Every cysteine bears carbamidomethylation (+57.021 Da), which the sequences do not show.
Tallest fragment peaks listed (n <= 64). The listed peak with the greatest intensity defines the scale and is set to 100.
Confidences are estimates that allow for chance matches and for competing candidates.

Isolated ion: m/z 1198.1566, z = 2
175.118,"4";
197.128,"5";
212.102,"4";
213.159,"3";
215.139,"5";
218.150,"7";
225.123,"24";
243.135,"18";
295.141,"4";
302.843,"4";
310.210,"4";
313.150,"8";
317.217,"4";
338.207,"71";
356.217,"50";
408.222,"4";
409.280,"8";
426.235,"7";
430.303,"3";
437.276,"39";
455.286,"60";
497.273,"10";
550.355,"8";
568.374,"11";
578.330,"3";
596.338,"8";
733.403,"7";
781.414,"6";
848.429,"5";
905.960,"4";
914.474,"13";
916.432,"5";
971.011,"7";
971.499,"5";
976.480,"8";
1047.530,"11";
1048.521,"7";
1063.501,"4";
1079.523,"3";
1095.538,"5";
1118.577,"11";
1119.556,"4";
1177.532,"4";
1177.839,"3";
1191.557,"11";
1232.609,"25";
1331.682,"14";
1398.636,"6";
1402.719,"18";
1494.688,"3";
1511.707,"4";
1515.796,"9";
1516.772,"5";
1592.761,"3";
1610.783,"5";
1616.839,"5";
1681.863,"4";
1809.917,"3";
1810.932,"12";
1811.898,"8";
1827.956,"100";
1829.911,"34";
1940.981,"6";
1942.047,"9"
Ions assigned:
y2: 218.15
y3: 317.22
y4: 430.30
y7: 733.40
y8: 848.43
y9: 976.48
y10: 1047.53
y11: 1118.58
y12: 1232.61
y13: 1331.68
y14: 1402.72
y15: 1515.80
y16: 1616.84
y18: 1827.96
y18++: 914.47
y19++: 971.01
b2: 243.14
b3: 356.22
b4: 455.29
b5: 568.37
y18-H2O: 1809.92
y18-NH3: 1810.93
y18-NH3++: 905.96
b2-H2O: 225.12
b3-H2O: 338.21
b4-H2O: 437.28
b5-H2O: 550.36
a2: 215.14
internal PN: 212.10
internal LV: 213.16
internal PNT-H2O: 295.14
internal VIP: 310.21
internal PNT: 313.15
internal IPNT: 426.24
internal PNTLA: 497.27
internal PNTLAV: 596.34
Rank 1: [Acetyl]-SLLVIPNTLAVNAAQDSTDLVAK (highly likely)
Elemental formula: C105H179N27O36
Monoisotopic mass: 2394.3006 Da
Precursor mass error: -0.8 ppm
Matched intensity: 78%
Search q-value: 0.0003
Taxon: Mus musculus
Observed mass: 2394.299 Da

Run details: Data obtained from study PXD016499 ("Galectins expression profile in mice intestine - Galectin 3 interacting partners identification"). The analysed material came from Mus musculus. The sample: strain: C57BL/6; material: jejunum enterocytes. The digestion used trypsin. Fragmentation was done with HCD.